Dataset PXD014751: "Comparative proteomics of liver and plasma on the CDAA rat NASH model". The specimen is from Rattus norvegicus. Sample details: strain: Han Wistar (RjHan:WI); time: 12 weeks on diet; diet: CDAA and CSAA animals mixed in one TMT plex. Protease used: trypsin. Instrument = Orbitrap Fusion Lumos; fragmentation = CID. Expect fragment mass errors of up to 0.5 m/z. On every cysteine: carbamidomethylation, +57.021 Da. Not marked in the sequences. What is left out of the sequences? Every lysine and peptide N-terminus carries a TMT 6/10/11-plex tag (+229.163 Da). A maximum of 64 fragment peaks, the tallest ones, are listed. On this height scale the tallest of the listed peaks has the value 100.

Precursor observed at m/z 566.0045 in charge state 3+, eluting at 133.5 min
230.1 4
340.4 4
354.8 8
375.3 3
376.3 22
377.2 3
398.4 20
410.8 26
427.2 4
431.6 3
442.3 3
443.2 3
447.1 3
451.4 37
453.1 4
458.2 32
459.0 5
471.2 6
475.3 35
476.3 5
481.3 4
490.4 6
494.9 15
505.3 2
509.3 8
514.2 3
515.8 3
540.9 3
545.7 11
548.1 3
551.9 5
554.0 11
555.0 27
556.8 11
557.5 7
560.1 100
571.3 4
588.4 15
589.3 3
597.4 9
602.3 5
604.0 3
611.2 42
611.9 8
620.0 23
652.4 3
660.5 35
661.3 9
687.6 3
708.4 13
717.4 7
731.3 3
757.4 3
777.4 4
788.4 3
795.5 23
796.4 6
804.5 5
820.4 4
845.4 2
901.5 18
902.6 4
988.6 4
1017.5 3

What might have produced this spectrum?
IDLHSPSEIVK
Confidence in the match: 0.99

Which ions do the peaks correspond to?
- precursor-H2O+++, 560.1
- b9++, 611.2
- y6++, 451.4
- y2+, 475.3
- b2+, 458.2
- b8++, 555.0
- y9++, 620.0
- b5+, 795.5
- y1+, 376.3
- b5++, 398.4
- y6+, 901.5
- y3+, 588.4
- y7++, 494.9
- b4+, 708.4
- b8-H2O++, 545.7
- y4+, 717.4
- b5+ 13C, 796.4
- b7++, 490.4
- b2+ 13C, 459.0
- y5+, 804.5
- y2+ 13C, 476.3
- y6+ 13C, 902.6
- b5-H2O+, 777.4
- y7+, 988.6
- y3+ 13C, 589.3
- y1+ 13C, 377.2

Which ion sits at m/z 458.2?
That's b2+ at m/z 458.2, in other words the first 2 residues (ID), charge 1+.

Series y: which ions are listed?
y1, y2, y3, y4, y5, y6, y7 and y9.